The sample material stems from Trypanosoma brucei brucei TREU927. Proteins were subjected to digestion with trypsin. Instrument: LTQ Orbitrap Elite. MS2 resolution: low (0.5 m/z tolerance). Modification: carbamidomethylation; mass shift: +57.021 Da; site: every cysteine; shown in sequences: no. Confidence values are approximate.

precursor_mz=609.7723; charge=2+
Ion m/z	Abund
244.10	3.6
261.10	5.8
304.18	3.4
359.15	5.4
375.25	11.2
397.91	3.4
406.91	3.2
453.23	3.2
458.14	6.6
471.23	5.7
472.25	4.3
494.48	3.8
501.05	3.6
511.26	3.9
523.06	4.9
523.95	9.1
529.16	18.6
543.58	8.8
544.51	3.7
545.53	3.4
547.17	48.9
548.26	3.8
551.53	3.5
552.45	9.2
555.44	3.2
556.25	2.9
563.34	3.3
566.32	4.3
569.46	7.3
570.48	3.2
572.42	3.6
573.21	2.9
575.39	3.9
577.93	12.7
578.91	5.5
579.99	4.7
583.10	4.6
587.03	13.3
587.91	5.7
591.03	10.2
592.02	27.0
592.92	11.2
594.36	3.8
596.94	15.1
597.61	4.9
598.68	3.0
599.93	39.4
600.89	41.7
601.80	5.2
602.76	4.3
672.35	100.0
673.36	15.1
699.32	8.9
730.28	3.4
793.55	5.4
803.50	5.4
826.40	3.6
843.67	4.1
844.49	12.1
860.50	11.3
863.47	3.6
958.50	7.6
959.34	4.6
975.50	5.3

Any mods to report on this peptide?
No, nothing to report.

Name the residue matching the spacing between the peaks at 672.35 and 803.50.
For a gap of 131.15, the match is methionine (M), with residue mass 131.04.

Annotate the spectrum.
244.10 -> b3, 304.18 -> y2, 359.15 -> b4, 375.25 -> y3, 523.95 -> y10++, 529.16 -> b6-H2O, 547.17 -> b6, 548.26 -> b6 M+1, 575.39 -> y5, 600.89 -> precursor-H2O++, 672.35 -> y6, 673.36 -> y6 M+1, 803.50 -> y7, 826.40 -> b9-H2O, 844.49 -> b9, 860.50 -> y8, 958.50 -> y9-NH3, 959.34 -> y9-NH3 M+1, 975.50 -> y9

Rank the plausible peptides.
GDADGMPTVAER
How sure: confident, 99%

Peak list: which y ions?
y2, y3, y5, y6, y7, y8, y9 and y10.